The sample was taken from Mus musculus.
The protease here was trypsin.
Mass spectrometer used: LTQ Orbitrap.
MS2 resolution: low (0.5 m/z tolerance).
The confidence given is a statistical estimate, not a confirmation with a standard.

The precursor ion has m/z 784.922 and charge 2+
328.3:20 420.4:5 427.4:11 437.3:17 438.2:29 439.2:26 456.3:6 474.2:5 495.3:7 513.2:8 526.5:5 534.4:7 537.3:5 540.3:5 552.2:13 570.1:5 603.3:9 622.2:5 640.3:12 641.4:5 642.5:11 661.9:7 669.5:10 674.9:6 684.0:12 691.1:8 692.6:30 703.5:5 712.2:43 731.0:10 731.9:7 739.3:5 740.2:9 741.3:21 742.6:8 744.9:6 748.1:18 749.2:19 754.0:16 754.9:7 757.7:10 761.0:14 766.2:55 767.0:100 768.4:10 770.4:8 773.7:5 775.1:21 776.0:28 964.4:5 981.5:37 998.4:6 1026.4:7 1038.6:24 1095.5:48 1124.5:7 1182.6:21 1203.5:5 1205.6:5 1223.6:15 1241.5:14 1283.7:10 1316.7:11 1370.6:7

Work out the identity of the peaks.
y2 = 328.3 | y3 = 427.4 | y4 = 540.3 | y8 = 981.5 | y9 = 1038.6 | y10 = 1095.5 | y11 = 1182.6 | y12 = 1283.7 | y12^2+ = 642.5 | b5 = 474.2 | b13 = 1241.5 | y8-17 = 964.4 | y13-18^2+ = 684.0 | b5-18 = 456.3 | b6-18 = 513.2 | b12-18 = 1124.5 | b13-18 = 1223.6 | b14-18 = 1370.6 | precursor-18^2+ = 776.0

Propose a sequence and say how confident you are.
ALTTSGGPENTLVFR(+6.02) (99%)

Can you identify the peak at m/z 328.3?
m/z 328.3, ion y2, the last 2 residues (FR), charge 1+.

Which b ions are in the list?
b5 and b13.